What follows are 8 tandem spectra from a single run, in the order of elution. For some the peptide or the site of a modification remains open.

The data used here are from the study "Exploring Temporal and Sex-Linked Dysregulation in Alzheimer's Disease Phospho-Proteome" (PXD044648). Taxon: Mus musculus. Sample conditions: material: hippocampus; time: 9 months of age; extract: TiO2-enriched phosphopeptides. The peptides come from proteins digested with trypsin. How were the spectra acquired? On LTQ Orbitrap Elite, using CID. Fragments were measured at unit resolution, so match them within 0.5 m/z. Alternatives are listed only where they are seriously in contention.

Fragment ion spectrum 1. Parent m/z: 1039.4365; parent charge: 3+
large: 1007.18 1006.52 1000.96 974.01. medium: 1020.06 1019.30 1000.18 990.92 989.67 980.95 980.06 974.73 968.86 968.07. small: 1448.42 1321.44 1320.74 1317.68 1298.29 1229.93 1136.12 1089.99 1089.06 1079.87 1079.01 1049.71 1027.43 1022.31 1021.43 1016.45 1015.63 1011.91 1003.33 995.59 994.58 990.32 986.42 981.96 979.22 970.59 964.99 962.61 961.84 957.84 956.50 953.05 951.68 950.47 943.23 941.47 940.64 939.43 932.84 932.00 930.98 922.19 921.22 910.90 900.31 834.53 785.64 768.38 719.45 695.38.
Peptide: WTEGGGHS(ph)REGVDDQESLRPSNQQAS(ph)K at M+1
Match confidence: very weak
Other candidates: WT(ph)EGGGHSREGVDDQESLRPSNQQAS(ph)K at M+1 (very weak); WTEGGGHS(ph)REGVDDQESLRPS(ph)NQQASK at M+1 (very weak); WT(ph)EGGGHSREGVDDQESLRPS(ph)NQQASK at M+1 (very weak)
Observed mass: 3115.288 Da (M+1 peak)
Peak identities, taking the likeliest candidate:
785.64: y14-H3PO4²⁺
834.53: y14²⁺
939.43: y8
941.47: y16²⁺
1006.52: precursor-H3PO4³⁺

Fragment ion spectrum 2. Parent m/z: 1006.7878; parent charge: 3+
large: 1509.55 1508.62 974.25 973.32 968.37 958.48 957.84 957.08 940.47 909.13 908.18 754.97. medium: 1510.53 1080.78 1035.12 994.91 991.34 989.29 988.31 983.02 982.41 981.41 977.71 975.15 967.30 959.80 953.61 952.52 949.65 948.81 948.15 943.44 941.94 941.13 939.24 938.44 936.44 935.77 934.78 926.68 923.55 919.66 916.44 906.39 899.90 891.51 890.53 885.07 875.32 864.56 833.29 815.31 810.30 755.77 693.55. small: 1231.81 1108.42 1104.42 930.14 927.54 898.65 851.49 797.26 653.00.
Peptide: VC(cam)LEVSSC(cam)LSLC(cam)GS(ph)S(ph)PFSVAKETVLK at M+1
Match confidence: very weak
Other candidates: VC(cam)LEVSSC(cam)LSLC(cam)GSS(ph)PFSVAKET(ph)VLK at M+1 (very weak); VC(cam)LEVSSC(cam)LSLC(cam)GSS(ph)PFS(ph)VAKETVLK at M+1 (very weak)
Observed mass: 3017.342 Da (M+1 peak)
Peak identities, taking the likeliest candidate:
693.55: y12²⁺
851.49: b15-H3PO4²⁺
899.90: b16-H3PO4²⁺
936.44: y17-H3PO4²⁺
941.94: y16²⁺
948.81: b16²⁺

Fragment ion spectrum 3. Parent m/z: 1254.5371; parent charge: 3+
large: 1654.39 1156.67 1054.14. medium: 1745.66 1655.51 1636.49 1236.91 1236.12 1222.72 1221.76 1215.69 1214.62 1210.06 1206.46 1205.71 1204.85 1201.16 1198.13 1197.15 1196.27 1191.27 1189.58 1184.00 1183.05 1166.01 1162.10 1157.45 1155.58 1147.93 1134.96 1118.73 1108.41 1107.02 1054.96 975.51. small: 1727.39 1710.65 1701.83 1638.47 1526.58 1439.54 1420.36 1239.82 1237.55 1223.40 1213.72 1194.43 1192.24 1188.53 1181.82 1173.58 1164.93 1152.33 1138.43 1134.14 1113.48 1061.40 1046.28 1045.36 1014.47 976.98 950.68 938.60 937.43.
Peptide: EGAEPGGS(ph)EGDEATASEPPDAQGAQQPAASSASASAAAPR at M+1
Match confidence: weak
Other candidates: EGAEPGGSEGDEAT(ph)ASEPPDAQGAQQPAASSASASAAAPR at M+1 (very weak); EGAEPGGSEGDEATAS(ph)EPPDAQGAQQPAASSASASAAAPR at M+1 (very weak)
Observed mass: 3760.589 Da (M+1 peak)
Peak identities, taking the likeliest candidate:
975.51: y11
1054.14: y23²⁺
1061.40: b23-H3PO4²⁺
1118.73: y24²⁺
1162.10: y25²⁺
1210.06: b25²⁺
1214.62: y14
1221.76: precursor-H3PO4³⁺
1654.39: b17
1655.51: b17 isotope
1745.66: b38²⁺

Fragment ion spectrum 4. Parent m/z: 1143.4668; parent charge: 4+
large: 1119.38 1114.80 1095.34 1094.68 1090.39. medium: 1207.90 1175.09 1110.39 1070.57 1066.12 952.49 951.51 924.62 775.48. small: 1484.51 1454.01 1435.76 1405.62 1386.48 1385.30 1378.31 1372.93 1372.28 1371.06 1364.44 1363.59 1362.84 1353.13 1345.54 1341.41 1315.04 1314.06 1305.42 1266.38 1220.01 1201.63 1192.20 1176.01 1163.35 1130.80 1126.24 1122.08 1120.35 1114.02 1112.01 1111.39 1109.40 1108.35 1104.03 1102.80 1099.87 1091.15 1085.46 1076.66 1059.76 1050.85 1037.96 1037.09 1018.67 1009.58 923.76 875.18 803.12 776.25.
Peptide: unknown
Observed mass: 4569.838 Da

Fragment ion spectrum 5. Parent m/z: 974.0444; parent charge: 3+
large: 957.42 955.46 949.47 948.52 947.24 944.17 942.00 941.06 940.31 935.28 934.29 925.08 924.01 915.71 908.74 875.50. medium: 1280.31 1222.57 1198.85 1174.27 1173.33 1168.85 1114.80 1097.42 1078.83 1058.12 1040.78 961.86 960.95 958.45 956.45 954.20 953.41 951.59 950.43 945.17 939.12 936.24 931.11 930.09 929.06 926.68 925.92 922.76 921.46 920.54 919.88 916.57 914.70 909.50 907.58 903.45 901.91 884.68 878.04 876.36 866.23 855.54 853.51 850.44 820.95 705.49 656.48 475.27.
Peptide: DVM(ox)SDETNNEETES(ph)PS(ph)QEFVNITK at M+1
Match confidence: weak
Other candidates: DVM(ox)SDETNNEET(ph)ES(ph)PSQEFVNITK at M+1 (very weak)
Observed mass: 2919.111 Da (M+1 peak)
Peak identities, taking the likeliest candidate:
475.27: y4
705.49: y11²⁺
850.44: y7
941.06: precursor-H3PO4³⁺
1173.33: b19²⁺
1174.27: b20-H3PO4²⁺
1280.31: b11 or b21²⁺

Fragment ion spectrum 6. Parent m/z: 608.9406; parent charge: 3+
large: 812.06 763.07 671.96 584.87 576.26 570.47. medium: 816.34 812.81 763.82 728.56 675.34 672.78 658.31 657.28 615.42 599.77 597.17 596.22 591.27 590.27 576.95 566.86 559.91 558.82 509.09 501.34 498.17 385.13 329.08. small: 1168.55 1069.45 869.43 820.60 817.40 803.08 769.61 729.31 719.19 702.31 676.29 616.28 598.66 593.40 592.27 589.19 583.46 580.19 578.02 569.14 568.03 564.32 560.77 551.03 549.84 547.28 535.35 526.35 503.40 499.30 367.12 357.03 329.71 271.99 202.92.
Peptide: no peptide assigned
Observed mass: 1823.800 Da

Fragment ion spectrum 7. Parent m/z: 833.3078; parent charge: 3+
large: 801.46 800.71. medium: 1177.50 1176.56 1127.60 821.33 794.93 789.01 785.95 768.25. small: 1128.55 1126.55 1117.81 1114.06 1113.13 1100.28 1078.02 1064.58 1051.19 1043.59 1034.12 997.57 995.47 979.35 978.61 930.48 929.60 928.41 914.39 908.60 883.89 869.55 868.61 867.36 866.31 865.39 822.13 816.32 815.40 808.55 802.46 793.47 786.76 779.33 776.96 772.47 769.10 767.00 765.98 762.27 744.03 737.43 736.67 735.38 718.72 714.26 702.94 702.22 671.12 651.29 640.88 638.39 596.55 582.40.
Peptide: VAELEEEQS(ph)QGS(ph)SSYS(ph)DWVK
Match confidence: weak
Other candidates: VAELEEEQS(ph)QGSS(ph)SYS(ph)DWVK (very weak); VAELEEEQS(ph)QGS(ph)SS(ph)YSDWVK (very weak); VAELEEEQS(ph)QGSSS(ph)YS(ph)DWVK (very weak)
Observed mass: 2496.902 Da
Peak identities, taking the likeliest candidate:
638.39: y10²⁺
702.22: y11²⁺
714.26: y5
762.27: b14-H3PO4²⁺
768.25: b13²⁺
779.33: y6-H3PO4
785.95: y12²⁺
800.71: precursor-H3PO4³⁺
865.39: y14-H3PO4²⁺
914.39: y14²⁺
928.41: b8
929.60: b8 isotope
1078.02: b18-H3PO4²⁺
1127.60: b19-H3PO4²⁺
1176.56: b19²⁺

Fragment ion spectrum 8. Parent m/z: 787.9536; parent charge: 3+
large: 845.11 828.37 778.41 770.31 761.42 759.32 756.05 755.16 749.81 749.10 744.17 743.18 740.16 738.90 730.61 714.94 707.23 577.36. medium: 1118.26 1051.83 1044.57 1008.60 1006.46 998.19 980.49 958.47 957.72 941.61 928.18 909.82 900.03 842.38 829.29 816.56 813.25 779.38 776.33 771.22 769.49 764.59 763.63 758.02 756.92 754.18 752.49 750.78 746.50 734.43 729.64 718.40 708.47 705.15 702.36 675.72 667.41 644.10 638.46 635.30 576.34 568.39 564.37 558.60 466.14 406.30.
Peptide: S(ph)PES(ph)LSS(ph)PAMEDLAMEWGGK
Match confidence: weak
Other candidates: S(ph)PESLS(ph)S(ph)PAMEDLAMEWGGK (very weak); S(ph)PES(ph)LS(ph)SPAMEDLAMEWGGK (very weak); SPES(ph)LS(ph)S(ph)PAMEDLAMEWGGK (very weak)
From protein: Microtubule-associated protein 1A (Map1a, Q9QYR6)
Taxon: Mus musculus
Observed mass: 2360.839 Da
Peak identities, taking the likeliest candidate:
568.39: y10²⁺
576.34: y5
707.23: y6
755.16: precursor-H3PO4³⁺
761.42: b6 or y7-NH3
778.41: y7
828.37: b14²⁺
845.11: y15²⁺
928.18: b7
958.47: b16²⁺
1006.46: y9